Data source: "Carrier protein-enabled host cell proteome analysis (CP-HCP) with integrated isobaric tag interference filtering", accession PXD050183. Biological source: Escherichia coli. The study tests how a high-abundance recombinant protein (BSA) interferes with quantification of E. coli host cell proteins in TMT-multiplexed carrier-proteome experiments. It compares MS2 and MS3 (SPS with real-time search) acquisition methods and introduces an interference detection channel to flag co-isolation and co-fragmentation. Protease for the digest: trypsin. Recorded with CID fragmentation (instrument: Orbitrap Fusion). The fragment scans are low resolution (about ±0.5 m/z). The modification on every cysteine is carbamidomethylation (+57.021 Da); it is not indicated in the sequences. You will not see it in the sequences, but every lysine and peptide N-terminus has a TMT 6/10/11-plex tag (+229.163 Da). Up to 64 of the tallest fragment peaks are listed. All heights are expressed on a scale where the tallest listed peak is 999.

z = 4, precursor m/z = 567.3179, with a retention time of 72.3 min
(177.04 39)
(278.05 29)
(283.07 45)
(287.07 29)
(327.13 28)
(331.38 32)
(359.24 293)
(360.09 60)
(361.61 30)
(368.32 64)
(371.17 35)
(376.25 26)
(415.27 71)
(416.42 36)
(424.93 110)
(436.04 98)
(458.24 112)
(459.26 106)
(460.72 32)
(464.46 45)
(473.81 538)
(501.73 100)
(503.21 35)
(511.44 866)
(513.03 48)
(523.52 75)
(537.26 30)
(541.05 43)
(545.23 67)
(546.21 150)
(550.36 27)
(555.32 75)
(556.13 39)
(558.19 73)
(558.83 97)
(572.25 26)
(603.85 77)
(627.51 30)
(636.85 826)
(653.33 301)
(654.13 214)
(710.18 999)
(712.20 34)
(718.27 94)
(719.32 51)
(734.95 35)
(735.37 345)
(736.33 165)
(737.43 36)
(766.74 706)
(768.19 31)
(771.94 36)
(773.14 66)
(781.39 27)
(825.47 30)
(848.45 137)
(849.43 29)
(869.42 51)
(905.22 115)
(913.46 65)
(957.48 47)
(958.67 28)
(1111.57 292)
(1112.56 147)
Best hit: AIAEHTDLPQILYNVPSR
Conf.: very high, 99%
Chemical formula: C99[13C]4H165N26[15N]O30
Monoisotopic mass: 2265.2320 Da
Error: +4.6 ppm
Bonds covered: 8 of 17
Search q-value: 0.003
Measured neutral mass: 2265.242 Da
Residues the ladder does not order: A1-H5, T6-P9, P16-R18
Peak annotations: 359.24 y_3; 360.09 y_3 isotope; 376.25 b_5^2; 424.93 y_7^2; 458.24 y_4; 545.23 y_9^2; 555.32 y_5-NH3; 572.25 y_5; 653.33 b_10^2; 710.18 b_11^2; 718.27 y_6-NH3; 719.32 y_6-NH3 isotope; 735.37 y_6; 736.33 y_6 isotope; 766.74 b_12^2; 848.45 y_7; 849.43 y_7 isotope; 905.22 b_14^2